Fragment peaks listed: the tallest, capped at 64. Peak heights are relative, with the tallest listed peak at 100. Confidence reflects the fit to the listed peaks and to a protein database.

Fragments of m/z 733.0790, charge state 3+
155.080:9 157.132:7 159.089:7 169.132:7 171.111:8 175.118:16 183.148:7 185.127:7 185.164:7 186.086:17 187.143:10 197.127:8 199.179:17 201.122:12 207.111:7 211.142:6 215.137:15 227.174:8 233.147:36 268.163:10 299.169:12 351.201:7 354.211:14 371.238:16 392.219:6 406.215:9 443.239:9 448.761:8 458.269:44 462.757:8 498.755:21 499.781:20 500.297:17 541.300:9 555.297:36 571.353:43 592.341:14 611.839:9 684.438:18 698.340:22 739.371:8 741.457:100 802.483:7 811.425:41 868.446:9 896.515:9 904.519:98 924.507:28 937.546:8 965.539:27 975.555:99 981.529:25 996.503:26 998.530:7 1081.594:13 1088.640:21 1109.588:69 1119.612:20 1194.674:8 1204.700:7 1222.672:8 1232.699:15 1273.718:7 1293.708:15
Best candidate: LPSRDELLGQIAYGLLSPVR (prob. 0.90)
Modified residues: none; Mass error: -5.2 ppm; Share of listed intensity explained: 72%; Residues the ladder does not order: L1-P2, S3-E6, P18-V19
Annotated peaks:
m/z 175.118: y1
m/z 371.238: y3
m/z 458.269: y4
m/z 571.353: y5
m/z 684.438: y6
m/z 741.457: y7
m/z 904.519: y8
m/z 975.555: y9
m/z 1088.640: y10
m/z 1273.718: y12
m/z 211.142: b2
m/z 698.340: b6
m/z 811.425: b7
m/z 406.215: b7++
m/z 924.507: b8
m/z 462.757: b8++
m/z 981.529: b9
m/z 1109.588: b10
m/z 555.297: b10++
m/z 1222.672: b11
m/z 611.839: b11++
m/z 1293.708: b12
m/z 354.211: y3-NH3
m/z 183.148: a2
m/z 896.515: a8
m/z 1081.594: a10
m/z 1194.674: a11
m/z 157.132: IA-CO internal
m/z 169.132: PV-CO internal
m/z 171.111: LG internal
m/z 185.127: IA internal
m/z 186.086: GQ internal
m/z 197.127: PV internal
m/z 199.179: LL-CO internal
m/z 201.122: LS internal
m/z 227.174: LL internal
m/z 299.169: LGQ internal

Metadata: The proteins had been digested by trypsin. How were the spectra acquired? On Q Exactive Plus, using HCD.